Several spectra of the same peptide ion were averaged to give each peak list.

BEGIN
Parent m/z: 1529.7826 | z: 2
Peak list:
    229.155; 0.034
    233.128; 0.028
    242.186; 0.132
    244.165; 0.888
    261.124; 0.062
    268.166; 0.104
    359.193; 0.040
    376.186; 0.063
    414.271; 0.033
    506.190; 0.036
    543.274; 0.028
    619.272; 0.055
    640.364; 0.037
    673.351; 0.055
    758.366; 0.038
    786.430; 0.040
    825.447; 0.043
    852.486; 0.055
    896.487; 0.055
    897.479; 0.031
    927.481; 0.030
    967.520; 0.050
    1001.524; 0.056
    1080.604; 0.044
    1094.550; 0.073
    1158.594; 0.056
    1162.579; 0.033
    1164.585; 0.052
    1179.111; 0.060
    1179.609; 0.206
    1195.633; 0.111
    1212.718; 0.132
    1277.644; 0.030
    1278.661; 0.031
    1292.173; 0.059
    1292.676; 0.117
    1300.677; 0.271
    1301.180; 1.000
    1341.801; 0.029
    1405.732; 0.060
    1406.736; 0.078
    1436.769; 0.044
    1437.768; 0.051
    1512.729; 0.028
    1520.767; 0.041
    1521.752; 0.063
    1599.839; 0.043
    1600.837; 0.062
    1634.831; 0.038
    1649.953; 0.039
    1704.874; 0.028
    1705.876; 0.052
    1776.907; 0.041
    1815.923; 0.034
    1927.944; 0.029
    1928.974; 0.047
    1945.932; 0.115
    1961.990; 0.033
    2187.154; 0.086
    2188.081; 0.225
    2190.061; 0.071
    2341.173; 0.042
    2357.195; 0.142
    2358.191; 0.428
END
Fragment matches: b(4) (414.27), b(6) +PE (640.36), b(8) +GQ (825.45), b(9) +A (896.49), b(10) +A (967.52), b(11) +L (1080.60), b(12) +D (1195.63), b(14) +QL (1436.77), b(15) +Y (1599.84), b(22) (2358.19), b(22) 2+ (1179.61), b(24) 2+ +PK (1292.17), b(3)-H2O (268.17), b(22)-NH3 (2341.17), precursor-H2O 2+ (1520.77), b(9) isotope (897.48), b(24) 2+ isotope (1292.68), b(14) isotope (1437.77), b(15) isotope (1600.84)
Best candidate: ATLKPEGQAALDQLYSQLSN[+0.9840]LDPKDGSVV, leaning or ATLKPEGQAALDQLYSQ[+0.9840]LSNLDPKDGSVV, doubtful or ATLKPEGQAALDQ[+0.9840]LYSQLSNLDPKDGSVV, doubtful

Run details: The biological source of the sample is Escherichia coli. Fragmentation method: HCD.